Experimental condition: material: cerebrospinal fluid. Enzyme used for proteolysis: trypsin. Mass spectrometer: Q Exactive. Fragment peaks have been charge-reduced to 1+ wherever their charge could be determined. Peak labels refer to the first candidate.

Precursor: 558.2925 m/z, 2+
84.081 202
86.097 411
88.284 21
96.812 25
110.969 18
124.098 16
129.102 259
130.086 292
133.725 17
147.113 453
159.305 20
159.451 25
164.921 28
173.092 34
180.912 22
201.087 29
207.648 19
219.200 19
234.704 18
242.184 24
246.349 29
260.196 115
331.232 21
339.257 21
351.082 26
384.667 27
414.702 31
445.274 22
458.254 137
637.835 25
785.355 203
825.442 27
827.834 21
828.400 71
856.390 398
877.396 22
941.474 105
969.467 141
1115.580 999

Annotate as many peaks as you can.
imm K-NH3 at 84.081; imm L/I at 86.097; y1-H2O at 129.102; y1-NH3 at 130.086; y1 at 147.113; a2 at 173.092; b2 at 201.087; y2-H2O at 242.184; y2 at 260.196; y3 at 331.232; b7-NH3++ at 384.667; y4 at 445.274; y8++ at 458.254; b7 at 785.355; a8 at 828.400; b8 at 856.390; a9 at 941.474; b9 at 969.467; precursor at 1115.580

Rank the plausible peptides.
AEQRGENALK
Estimated confidence: near certain, 99%

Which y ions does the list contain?
y1, y2, y3, y4 and y8.

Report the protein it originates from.
Keratin, type II cytoskeletal 1 (KRT1, P04264), residues 429 to 438 (other genes whose proteins hold it: 1).

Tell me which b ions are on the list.
b2, b7, b8 and b9.

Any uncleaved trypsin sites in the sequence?
Missed after R4; count 1.